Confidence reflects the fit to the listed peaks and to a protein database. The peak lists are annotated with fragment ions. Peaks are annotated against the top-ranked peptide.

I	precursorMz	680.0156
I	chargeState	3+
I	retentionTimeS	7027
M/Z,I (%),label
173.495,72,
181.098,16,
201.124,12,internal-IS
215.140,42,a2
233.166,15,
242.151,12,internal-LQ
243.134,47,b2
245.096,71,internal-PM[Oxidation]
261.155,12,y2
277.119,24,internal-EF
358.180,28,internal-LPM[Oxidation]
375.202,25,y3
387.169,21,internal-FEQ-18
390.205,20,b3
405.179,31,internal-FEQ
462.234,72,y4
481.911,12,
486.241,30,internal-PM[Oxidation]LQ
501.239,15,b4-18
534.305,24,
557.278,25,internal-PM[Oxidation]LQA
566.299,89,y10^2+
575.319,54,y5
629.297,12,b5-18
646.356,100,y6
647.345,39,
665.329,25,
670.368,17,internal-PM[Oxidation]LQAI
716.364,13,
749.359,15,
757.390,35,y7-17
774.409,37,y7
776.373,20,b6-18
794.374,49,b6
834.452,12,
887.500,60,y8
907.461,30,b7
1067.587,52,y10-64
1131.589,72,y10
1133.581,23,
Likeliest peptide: IEFEQFLPM[Oxidation]LQAISNNK
Estimated confidence: almost certain, 99%
Modifications: oxidation on M9 | Precursor error: +0.4 ppm | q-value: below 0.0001 | Order taken from the database: I1-E2, E4-F6, P8-M9, N16-K17

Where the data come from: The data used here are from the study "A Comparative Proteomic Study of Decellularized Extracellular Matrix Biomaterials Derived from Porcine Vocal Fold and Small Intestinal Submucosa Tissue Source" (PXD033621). Source organism: Sus scrofa. The sample: material: vocal fold; treatment: decellularized. Protease: trypsin. Instrument used: Orbitrap Fusion.